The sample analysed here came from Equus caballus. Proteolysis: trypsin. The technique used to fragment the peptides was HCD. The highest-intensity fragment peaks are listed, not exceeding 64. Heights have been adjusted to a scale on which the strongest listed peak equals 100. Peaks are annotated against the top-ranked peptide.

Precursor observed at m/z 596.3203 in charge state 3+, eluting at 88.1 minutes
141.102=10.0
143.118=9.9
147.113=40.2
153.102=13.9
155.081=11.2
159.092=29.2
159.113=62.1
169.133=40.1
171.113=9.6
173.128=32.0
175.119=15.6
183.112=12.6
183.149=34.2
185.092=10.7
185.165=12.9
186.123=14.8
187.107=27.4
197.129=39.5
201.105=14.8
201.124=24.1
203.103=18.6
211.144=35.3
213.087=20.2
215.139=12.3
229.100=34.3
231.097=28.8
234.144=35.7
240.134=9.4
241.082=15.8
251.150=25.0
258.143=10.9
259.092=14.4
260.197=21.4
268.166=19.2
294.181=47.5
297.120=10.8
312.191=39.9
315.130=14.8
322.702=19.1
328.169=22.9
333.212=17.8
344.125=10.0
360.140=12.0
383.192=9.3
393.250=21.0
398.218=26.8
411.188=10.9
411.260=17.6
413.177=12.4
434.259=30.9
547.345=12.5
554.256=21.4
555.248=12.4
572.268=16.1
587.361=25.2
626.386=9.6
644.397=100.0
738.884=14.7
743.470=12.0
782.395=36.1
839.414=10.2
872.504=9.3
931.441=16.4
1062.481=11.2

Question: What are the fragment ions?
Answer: 147.113: y1 | 234.144: y2 | 240.134: internal LSG-H2O | 258.143: internal LSG | 294.181: internal PLT-H2O | 297.120: b3-H2O | 312.191: internal PLT | 315.130: b3 | 322.702: y6^2 | 333.212: y3 | 360.140: internal TEE | 411.188: b4-NH3 | 411.260: internal VPLT | 434.259: y4 | 547.345: y5 | 554.256: b6-H2O | 572.268: b6 | 626.386: y6-H2O | 644.397: y6 | 743.470: y7 | 872.504: y8

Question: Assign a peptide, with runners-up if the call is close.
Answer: QADLSGITEEVPLTVSK (confidence 99%)

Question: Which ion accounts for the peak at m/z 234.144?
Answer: The m/z 234.144 peak is y2, meaning the last 2 residues (SK), charge 1+.